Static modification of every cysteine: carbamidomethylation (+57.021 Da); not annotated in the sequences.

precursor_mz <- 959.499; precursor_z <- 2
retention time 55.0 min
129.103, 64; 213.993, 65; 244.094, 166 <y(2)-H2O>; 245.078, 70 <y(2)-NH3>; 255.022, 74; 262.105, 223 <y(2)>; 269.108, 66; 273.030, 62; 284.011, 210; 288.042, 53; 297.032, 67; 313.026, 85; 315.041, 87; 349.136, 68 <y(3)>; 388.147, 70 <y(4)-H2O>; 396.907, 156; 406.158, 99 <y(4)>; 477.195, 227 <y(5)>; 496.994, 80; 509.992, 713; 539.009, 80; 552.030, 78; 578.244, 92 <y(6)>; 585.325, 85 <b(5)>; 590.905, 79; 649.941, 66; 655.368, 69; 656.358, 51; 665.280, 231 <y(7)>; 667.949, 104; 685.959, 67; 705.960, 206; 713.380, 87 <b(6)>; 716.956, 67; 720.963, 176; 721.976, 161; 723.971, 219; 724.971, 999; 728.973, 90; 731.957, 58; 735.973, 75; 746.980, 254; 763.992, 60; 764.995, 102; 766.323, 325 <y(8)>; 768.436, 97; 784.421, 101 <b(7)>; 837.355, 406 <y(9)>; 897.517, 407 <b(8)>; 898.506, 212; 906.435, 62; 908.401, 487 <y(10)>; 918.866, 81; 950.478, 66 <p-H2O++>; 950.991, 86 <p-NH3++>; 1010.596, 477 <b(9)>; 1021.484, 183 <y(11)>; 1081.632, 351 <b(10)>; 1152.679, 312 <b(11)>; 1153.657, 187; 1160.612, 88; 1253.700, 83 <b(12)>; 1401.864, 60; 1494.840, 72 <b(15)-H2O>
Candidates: {"VKDELQALLAATSTAGSQD": "99%"}
PTMs: none | Elemental formula: C80H136N22O32 | Backbone bonds with an ion: 13 of 18 | From protein: Alpha-1-syntrophin (SNTA1, Q13424) | Species: Homo sapiens | Order not fixed by the main ion series: V1-L5, Q18-D19

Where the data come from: Sampled organism(s): Homo sapiens. Dissociation method: HCD.